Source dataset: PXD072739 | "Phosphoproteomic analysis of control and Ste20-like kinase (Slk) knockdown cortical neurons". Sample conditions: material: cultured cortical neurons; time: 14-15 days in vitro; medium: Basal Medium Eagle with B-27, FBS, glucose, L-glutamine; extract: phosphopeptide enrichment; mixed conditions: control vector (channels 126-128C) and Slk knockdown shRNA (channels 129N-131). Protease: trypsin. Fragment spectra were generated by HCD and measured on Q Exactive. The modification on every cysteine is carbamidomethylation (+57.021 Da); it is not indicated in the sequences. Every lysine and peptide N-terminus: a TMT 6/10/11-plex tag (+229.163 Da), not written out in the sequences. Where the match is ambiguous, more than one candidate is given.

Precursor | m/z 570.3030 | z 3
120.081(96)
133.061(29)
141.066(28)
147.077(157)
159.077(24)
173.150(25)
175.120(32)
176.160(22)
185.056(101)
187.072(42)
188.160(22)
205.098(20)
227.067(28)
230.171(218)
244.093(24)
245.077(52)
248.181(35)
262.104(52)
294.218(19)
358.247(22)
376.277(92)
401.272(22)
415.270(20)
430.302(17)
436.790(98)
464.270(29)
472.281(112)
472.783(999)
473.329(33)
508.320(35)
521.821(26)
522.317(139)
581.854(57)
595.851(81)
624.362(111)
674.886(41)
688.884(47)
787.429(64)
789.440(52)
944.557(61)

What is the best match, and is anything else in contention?
KQNDVFGEADQ
Probability: 99%

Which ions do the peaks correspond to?
120.081: immonium F, 147.077: y1, 159.077: internal-GE-CO, 187.072: internal-GE, 205.098: internal-FG, 230.171: intact tag, 244.093: y2-H2O, 245.077: y2-NH3, 262.104: y2, 294.218: b1²⁺, 358.247: b2²⁺, 415.270: b3²⁺, 464.270: b4-NH3²⁺, 472.783: b4²⁺, 522.317: b5²⁺, 595.851: b6²⁺, 624.362: b7²⁺, 688.884: b8²⁺, 944.557: b4

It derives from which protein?
Rab GDP dissociation inhibitor alpha (Gdi1, P50396), residues 437 to 447.